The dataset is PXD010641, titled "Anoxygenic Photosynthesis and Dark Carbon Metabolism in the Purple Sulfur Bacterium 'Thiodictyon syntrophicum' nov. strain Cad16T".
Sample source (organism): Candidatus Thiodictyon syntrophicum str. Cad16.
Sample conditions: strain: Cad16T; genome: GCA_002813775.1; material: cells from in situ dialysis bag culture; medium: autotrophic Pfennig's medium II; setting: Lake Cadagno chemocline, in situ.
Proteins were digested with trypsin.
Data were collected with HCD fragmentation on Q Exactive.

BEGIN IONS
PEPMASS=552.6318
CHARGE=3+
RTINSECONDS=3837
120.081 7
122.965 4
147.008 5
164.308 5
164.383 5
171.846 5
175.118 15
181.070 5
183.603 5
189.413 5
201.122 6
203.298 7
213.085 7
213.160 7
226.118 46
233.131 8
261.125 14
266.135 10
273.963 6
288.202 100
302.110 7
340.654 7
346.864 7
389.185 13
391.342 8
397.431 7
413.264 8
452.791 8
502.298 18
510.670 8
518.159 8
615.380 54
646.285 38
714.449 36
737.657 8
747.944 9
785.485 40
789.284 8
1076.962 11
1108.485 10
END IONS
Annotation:
175.118,y1 +R
288.202,y2 +I
502.298,y4 +VD
615.380,y5 +L
714.449,y6 +V
785.485,y7 +A
261.125,b2 +M[+15.9949]L
389.185,b3 +Q
646.285,b5 +EQ
233.131,a2
213.160,internal VL
226.118,internal QP
Proposed peptide: M[+15.9949]LQEQPQAVLVDIR
How sure: 0.99
Mods: oxidation on M1
Chemical formula: C71H122N20O23S
Calculated mass: 1654.8712 Da
Error: +1.4 ppm
Bond coverage: 9 of 13
Protein's organism: Candidatus Thiodictyon
Precursor neutral mass: 1654.874 Da